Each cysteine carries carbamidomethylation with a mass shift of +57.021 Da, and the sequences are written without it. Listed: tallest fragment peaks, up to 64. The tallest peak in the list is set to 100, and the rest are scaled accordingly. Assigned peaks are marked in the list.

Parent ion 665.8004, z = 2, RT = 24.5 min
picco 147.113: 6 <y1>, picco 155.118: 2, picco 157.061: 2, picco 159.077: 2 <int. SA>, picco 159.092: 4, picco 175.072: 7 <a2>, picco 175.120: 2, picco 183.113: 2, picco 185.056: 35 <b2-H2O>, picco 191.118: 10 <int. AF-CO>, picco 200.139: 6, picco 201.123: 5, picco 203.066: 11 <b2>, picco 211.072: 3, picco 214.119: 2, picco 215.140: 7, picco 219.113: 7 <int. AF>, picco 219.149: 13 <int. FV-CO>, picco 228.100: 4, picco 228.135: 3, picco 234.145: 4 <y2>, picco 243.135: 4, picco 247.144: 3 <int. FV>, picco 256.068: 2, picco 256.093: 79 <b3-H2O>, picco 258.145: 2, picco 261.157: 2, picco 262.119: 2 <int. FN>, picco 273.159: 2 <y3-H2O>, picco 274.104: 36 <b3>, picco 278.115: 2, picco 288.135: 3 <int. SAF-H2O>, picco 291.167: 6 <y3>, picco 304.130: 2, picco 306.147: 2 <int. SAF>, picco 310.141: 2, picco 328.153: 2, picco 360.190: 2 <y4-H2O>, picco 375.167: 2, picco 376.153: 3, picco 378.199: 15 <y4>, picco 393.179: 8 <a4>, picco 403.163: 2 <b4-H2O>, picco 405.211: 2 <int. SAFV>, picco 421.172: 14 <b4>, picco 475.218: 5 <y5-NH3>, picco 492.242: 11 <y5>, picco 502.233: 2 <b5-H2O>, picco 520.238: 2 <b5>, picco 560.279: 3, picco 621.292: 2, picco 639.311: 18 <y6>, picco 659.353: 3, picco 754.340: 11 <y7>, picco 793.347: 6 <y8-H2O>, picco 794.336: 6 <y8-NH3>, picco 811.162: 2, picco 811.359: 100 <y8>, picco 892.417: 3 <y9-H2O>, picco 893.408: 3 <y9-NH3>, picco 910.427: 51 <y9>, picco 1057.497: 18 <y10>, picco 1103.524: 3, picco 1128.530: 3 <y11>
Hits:
1. DSAFVGDFNSGSK (0.99)
Mods: none
Monoisotopic mass: 1329.5837 Da
Intensity explained: 87%
Measured neutral mass: 1329.586 Da
Residues whose order the peaks leave open: D1-S2

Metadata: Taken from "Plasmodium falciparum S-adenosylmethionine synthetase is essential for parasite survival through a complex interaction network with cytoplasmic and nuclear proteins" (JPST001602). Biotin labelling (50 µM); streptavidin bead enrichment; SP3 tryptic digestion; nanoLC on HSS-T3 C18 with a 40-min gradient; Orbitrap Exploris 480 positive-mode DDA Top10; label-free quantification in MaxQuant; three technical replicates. The sample: organism: Plasmodium falciparum; strain: NF54; extract: streptavidin pull-down of biotinylated proteins; method: nanoLC-MS/MS Orbitrap Exploris 480 DDA positive mode. The protein sample was treated with trypsin for digestion. Fragmentation technique: HCD.